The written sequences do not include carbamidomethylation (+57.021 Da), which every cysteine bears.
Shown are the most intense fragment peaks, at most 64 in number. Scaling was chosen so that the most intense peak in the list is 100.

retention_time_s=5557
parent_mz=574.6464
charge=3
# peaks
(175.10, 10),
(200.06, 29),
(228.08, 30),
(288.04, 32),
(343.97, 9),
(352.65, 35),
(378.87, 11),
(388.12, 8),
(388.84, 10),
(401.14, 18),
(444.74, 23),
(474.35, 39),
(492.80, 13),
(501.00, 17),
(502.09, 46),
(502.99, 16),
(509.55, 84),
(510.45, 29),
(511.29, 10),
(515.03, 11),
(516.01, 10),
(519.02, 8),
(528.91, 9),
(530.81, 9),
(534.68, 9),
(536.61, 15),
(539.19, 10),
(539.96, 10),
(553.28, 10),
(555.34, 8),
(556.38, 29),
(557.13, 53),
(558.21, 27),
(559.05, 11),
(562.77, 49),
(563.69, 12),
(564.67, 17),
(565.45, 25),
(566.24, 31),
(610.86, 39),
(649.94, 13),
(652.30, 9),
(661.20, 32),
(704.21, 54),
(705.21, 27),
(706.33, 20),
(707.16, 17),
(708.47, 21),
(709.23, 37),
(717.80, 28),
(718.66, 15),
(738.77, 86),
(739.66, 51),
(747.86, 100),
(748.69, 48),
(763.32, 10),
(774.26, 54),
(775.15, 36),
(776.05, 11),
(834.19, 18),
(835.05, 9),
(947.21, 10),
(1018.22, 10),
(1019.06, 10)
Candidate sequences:
1) NIYQSLDLAW[+15.9949]TLLR 0.75
2) other 0.25
Precursor neutral mass: 1720.917 Da
Assignments: 175.10 = y1, 288.04 = y2, 401.14 = y3, 704.21 = y5, 352.65 = y5^2, 388.12 = y6^2, 444.74 = y7^2, 747.86 = y12^2, 228.08 = b2, 519.02 = b4, 834.19 = b7, 947.21 = b8, 474.35 = b8^2, 1018.22 = b9, 509.55 = b9^2, 610.86 = b10^2, 661.20 = b11^2, 717.80 = b12^2, 774.26 = b13^2, 652.30 = b11-H2O^2, 200.06 = a2, 502.09 = y4 or y8^2, 705.21 = y5+i, 835.05 = b7+i

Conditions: The digest was prepared with trypsin. Fragmentation mode: CID. The fragment scans are low resolution (about ±0.5 m/z).